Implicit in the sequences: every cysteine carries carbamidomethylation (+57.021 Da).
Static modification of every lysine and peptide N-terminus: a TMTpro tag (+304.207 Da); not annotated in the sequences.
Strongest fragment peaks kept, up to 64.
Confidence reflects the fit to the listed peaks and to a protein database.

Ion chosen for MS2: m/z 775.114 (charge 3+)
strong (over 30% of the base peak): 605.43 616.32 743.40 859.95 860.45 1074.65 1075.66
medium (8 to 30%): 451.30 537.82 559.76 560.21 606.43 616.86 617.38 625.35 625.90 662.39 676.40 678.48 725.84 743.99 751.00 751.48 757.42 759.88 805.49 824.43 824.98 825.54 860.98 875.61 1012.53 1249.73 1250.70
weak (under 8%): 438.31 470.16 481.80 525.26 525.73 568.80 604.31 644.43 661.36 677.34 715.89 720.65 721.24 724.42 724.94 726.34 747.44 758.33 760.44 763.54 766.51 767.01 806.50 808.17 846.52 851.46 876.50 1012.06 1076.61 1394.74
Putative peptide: LFIFHSSLPTAEAPGK (99%)
Mods: only the fixed ones; Calculated mass: 2322.3233 Da; Matched intensity: 48%; Backbone bonds with an ion: 10 of 15; Measured neutral mass: 2322.320 Da; Stretches of unproven order: L1-I3, F4-H5, P9-T10, P14-G15
Annotated peaks: 605.43 [y3]; 859.95 [b13 2+]; 1074.65 [y8]; 616.32 [b8-H2O 2+]; 1075.66 [y8 iso1]; 606.43 [y3 iso1]; 824.43 [b12 2+]; 676.40 [y4]; 625.35 [b8 2+]; 1249.73 [b8]; 451.30 [y1]; 759.88 [b11 2+]; 537.82 [y8 2+]; 1250.70 [b8 iso1]; 805.49 [y5]; 678.48 [b3]; 751.00 [b11-H2O 2+]; 677.34 [y4 iso1]; 568.80 [b7 2+]; 525.26 [b6 2+]; 481.80 [b5 2+]; 724.42 [b10 2+]

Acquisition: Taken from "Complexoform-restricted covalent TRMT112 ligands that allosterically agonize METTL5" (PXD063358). Material from Homo sapiens was analysed. Sample conditions: strain: Ramos; material: cells; extract: streptavidin enrichment of probe-labelled proteins (protein-directed ABPP); method: TMT multiplex, MS3, Orbitrap; multiplexed conditions: DMSO or competitors FWG-1A, FWG-1B, FWG-2A, FWG-2B (50 µM, 3 h) followed by alkyne probes FWG-3A, FWG-3B, FWG-4A, FWG-4B (10 µM, 1 h); fraction: 01. enzyme=trypsin. Precursor fragmentation: CID. Fragment masses are of low resolution, good to about 0.5 m/z.